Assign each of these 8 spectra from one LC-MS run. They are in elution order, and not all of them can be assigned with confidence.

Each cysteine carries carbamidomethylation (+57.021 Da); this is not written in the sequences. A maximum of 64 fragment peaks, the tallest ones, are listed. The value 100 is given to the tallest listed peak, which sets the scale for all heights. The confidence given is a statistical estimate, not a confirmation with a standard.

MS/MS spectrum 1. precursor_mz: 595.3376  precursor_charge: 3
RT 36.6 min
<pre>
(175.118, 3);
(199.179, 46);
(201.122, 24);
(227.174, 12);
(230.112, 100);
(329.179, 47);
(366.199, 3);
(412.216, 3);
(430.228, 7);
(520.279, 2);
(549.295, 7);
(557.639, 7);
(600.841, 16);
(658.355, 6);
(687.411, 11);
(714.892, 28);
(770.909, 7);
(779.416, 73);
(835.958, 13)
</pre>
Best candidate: IIELDKNRN(deam)NVVLSR
Conf.: 75%
Also possible: IIELDKN(deam)RNNVVLSR (prob. 25%)
The site of the modification is ambiguous.
Neutral mass: 1782.991 Da
Assigned peaks under the best match: 175.118 [y1], 199.179 [a2], 201.122 [int. LS], 227.174 [b2], 549.295 [b9²⁺], 557.639 [y14³⁺], 600.841 [y10²⁺], 658.355 [y11²⁺], 687.411 [y6], 714.892 [y12²⁺], 770.909 [y13-NH3²⁺], 779.416 [y13²⁺], 835.958 [y14²⁺]

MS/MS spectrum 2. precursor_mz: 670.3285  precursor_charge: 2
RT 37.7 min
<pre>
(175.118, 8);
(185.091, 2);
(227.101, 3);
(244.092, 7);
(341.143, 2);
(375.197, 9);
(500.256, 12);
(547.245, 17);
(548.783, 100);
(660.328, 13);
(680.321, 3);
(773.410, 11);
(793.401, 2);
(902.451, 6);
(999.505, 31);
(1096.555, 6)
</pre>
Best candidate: AGDPPQ(deam)LIGDAER
Conf.: 99%
PTMs: deamidation on Q6 | Neutral mass: 1338.642 Da
Assigned peaks: 175.118 [y1], 227.101 [int. PQ(deam)], 244.092 [b3], 341.143 [b4], 375.197 [y3], 500.256 [y9²⁺], 547.245 [y5], 548.783 [y10²⁺], 660.328 [y6], 680.321 [b7], 773.410 [y7], 793.401 [b8], 902.451 [y8], 999.505 [y9], 1096.555 [y10]

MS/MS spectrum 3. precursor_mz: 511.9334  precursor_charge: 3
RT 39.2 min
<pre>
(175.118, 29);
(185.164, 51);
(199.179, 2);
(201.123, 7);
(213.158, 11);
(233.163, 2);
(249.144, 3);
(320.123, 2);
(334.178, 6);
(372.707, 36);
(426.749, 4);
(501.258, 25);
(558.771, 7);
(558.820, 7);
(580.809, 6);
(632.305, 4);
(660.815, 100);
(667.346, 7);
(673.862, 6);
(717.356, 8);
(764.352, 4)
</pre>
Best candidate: VIGFDAADQRGLDR selected as M+1
Conf.: 99%
PTMs: none | Neutral mass: 1532.778 Da (M+1 peak)
Assigned peaks: 175.118 [y1], 185.164 [a2], 213.158 [b2], 320.123 [int. GFD], 372.707 [y6²⁺], 501.258 [y9²⁺], 558.771 [y10²⁺], 632.305 [y11²⁺], 660.815 [y12²⁺], 717.356 [y13²⁺]

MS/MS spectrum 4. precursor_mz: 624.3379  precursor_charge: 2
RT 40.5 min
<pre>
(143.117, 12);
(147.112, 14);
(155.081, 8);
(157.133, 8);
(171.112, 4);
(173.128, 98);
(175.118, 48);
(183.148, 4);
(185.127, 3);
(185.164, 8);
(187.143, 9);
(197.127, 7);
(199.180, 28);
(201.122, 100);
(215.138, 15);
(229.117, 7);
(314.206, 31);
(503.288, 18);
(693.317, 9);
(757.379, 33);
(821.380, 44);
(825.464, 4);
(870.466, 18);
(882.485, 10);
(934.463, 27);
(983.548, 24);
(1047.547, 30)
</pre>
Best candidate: TVLIQEM(ox)IQ(deam)R
Conf.: 90%
PTMs: oxidation on M7 and deamidation on Q9 | Neutral mass: 1246.661 Da
Assigned peaks: 173.128 [a2], 175.118 [y1], 201.122 [b2], 314.206 [b3], 693.317 [y5], 757.379 [y6-CH4SO], 821.380 [y6], 870.466 [y7-CH4SO], 934.463 [y7], 983.548 [y8-CH4SO], 1047.547 [y8]

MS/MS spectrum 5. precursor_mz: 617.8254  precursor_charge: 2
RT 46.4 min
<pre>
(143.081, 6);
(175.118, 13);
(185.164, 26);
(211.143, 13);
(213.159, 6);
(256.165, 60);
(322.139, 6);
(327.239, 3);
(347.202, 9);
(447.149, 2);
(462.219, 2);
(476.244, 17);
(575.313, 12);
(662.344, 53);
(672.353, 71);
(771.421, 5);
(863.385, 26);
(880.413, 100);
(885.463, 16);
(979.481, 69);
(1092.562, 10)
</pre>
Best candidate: AALVW(diox)SVETAR
Conf.: 90%
PTMs: dioxidation on W5 | Neutral mass: 1233.636 Da
Assigned peaks: 143.081 [b2], 175.118 [y1], 185.164 [int. LV-CO], 213.159 [int. LV], 256.165 [b3], 347.202 [y3], 476.244 [y4], 575.313 [y5], 662.344 [y6], 863.385 [y7-NH3], 880.413 [y7], 979.481 [y8], 1092.562 [y9]

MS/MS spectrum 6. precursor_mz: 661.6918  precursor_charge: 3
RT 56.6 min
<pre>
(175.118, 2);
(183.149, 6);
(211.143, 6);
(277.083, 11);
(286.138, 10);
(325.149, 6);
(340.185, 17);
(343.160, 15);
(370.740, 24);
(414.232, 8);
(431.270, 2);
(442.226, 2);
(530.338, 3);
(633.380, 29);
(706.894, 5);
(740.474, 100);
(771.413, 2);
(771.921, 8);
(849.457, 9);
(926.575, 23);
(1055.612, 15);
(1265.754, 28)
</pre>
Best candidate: unknown
Neutral mass: 1982.054 Da

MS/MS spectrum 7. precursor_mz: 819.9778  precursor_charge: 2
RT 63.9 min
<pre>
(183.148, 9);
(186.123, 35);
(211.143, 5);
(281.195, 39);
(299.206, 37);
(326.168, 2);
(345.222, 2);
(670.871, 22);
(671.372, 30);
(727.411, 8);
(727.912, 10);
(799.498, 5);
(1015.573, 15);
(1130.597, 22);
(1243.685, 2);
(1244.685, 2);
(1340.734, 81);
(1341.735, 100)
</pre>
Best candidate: GKLPLN(deam)SEVEILGIR
Conf.: 99%
PTMs: deamidation on N6 | Neutral mass: 1637.941 Da
Assigned peaks: 183.148 [int. LP-CO], 186.123 [b2], 211.143 [int. LP], 281.195 [b3-H2O], 299.206 [b3], 326.168 [int. PLN(deam)], 345.222 [y3], 670.871 [y12²⁺], 671.372 [y12²⁺ 13C], 727.411 [y13²⁺], 727.912 [y13²⁺ 13C], 799.498 [y7], 1015.573 [y9], 1130.597 [y10], 1243.685 [y11], 1244.685 [y11 13C], 1340.734 [y12], 1341.735 [y12 13C]

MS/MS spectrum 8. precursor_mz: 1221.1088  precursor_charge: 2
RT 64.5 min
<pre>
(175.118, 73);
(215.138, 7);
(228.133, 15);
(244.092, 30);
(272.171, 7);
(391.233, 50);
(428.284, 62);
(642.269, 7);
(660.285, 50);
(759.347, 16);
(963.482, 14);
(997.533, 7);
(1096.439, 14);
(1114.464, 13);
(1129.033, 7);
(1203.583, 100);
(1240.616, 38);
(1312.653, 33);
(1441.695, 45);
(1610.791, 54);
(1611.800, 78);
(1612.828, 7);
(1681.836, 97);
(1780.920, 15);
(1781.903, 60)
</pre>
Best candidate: TDTQDVVAGLEAGADDYVTKPFK selected as M+1
Conf.: 90%
PTMs: none | Neutral mass: 2440.203 Da (M+1 peak)
Assigned peaks: 228.133 [int. VAG], 244.092 [int. GAD], 391.233 [y3], 642.269 [b6-H2O], 660.285 [b6], 759.347 [b7], 997.533 [y8], 1240.616 [y11], 1610.791 [y15], 1611.800 [y15 13C], 1681.836 [y16], 1780.920 [y17]

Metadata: The protease here was trypsin. The peptides were measured on Q Exactive.